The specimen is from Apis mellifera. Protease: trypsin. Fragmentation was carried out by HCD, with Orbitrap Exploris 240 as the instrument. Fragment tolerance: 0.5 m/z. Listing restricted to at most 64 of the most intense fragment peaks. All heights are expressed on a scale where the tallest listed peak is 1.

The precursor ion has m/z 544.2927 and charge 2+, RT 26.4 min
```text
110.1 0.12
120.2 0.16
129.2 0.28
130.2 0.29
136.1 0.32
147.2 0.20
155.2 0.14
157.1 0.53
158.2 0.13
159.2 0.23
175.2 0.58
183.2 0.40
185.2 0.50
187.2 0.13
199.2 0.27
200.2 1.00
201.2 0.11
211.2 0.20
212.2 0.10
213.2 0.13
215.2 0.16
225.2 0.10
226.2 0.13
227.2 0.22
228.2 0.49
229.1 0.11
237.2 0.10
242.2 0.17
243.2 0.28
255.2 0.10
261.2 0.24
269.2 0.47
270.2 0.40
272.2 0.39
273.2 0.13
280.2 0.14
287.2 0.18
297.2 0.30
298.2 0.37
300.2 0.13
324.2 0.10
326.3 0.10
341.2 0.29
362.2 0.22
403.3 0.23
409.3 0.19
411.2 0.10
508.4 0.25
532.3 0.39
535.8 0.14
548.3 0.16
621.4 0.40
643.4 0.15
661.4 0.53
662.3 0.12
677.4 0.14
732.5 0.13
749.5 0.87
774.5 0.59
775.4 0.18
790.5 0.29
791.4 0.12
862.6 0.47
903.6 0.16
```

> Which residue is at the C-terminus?
It is lysine (K).

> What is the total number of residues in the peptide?
The peptide is 9 residues long.

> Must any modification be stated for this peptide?
No, nothing to report.

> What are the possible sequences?
SPILEWTNK
Confidence: 0.99

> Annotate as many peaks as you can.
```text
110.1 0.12 unassigned
120.2 0.16 unassigned
129.2 0.28 y1-H2O
130.2 0.29 y1-NH3
136.1 0.32 unassigned
147.2 0.20 y1
155.2 0.14 unassigned
157.1 0.53 a2
158.2 0.13 unassigned
159.2 0.23 W immonium
175.2 0.58 unassigned
183.2 0.40 unassigned
185.2 0.50 b2
187.2 0.13 unassigned
199.2 0.27 unassigned
200.2 1.00 unassigned
201.2 0.11 unassigned
211.2 0.20 unassigned
212.2 0.10 unassigned
213.2 0.13 unassigned
215.2 0.16 unassigned
225.2 0.10 unassigned
226.2 0.13 unassigned
227.2 0.22 unassigned
228.2 0.49 unassigned
229.1 0.11 unassigned
237.2 0.10 unassigned
242.2 0.17 unassigned
243.2 0.28 y2-H2O
255.2 0.10 unassigned
261.2 0.24 y2
269.2 0.47 unassigned
270.2 0.40 unassigned
272.2 0.39 unassigned
273.2 0.13 unassigned
280.2 0.14 b3-H2O
287.2 0.18 unassigned
297.2 0.30 unassigned
298.2 0.37 b3
300.2 0.13 unassigned
324.2 0.10 unassigned
326.3 0.10 unassigned
341.2 0.29 unassigned
362.2 0.22 y3
403.3 0.23 unassigned
409.3 0.19 unassigned
411.2 0.10 b4
508.4 0.25 unassigned
532.3 0.39 unassigned
535.8 0.14 unassigned
548.3 0.16 y4
621.4 0.40 unassigned
643.4 0.15 unassigned
661.4 0.53 unassigned
662.3 0.12 unassigned
677.4 0.14 y5
732.5 0.13 unassigned
749.5 0.87 unassigned
774.5 0.59 unassigned
775.4 0.18 unassigned
790.5 0.29 y6
791.4 0.12 y6 13C
862.6 0.47 unassigned
903.6 0.16 y7
```

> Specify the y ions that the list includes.
y1, y2, y3, y4, y5, y6 and y7.

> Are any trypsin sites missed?
None.

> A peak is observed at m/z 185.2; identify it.
The signal at m/z 185.2 is annotated b2: the first 2 residues (SP), charge 1+.

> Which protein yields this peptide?
Ferrochelatase (409922, A0A7M7H0Z4), residues 103 to 111.